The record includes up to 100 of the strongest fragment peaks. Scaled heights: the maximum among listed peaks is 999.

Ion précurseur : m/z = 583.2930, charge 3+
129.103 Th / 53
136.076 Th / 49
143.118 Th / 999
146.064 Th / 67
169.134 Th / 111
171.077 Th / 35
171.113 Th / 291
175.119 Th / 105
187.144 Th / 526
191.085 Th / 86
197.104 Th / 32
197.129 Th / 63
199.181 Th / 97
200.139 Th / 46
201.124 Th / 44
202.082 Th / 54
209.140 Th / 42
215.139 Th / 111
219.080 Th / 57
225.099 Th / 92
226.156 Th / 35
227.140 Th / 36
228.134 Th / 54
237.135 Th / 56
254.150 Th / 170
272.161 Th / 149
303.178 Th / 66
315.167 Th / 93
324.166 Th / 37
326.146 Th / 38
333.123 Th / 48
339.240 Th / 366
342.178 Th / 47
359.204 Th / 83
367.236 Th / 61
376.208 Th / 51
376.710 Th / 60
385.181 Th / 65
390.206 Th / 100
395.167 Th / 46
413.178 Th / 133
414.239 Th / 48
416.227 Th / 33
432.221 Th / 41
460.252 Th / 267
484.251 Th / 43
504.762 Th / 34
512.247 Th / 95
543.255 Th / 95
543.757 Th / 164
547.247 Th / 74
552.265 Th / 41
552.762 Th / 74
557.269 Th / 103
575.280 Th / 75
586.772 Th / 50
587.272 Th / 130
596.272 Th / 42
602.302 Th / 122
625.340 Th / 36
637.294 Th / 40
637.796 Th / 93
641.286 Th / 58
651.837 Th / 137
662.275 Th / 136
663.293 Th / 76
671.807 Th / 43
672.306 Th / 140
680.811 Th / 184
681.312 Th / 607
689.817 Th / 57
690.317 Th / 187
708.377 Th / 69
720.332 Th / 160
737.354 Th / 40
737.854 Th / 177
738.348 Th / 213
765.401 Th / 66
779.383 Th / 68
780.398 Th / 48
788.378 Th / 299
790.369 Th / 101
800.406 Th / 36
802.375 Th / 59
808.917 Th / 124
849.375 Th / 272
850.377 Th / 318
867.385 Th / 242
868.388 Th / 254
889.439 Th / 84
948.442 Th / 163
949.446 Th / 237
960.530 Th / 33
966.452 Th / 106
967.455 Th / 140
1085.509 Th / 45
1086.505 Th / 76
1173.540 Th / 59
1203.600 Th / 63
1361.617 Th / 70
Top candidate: MSNLVTNVVKN[+0.9840]DEQR
Est. probability: 0.90
Competing matches: nothing close
Modified residues: deamidation on N11; Calculated mass: 1746.8570 Da; Explained intensity: 12%; Backbone bonds with an ion: 12 of 14; Source protein: Ribosome-binding factor A (rbfA, Q7MYY8); Protein positions: 112-126; Precursor neutral mass: 1746.857 Da
Interpreted peaks: 175.119 -> y1, 191.085 -> a2, 219.080 -> b2, 303.178 -> y2, 333.123 -> b3, 432.221 -> y3, 547.247 -> y4, 602.302 -> y10 2+, 651.837 -> y11 2+, 662.275 -> y5, 708.377 -> y12 2+, 765.401 -> y13 2+, 790.369 -> y6, 800.406 -> y14-NH3 2+, 808.917 -> y14 2+, 889.439 -> y7, 1203.600 -> y10

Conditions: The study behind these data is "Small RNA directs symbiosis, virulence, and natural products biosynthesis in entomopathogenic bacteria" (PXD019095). The sample material stems from Photorhabdus laumondii. Proteolytic enzyme: trypsin. The instrument in this experiment was Q Exactive.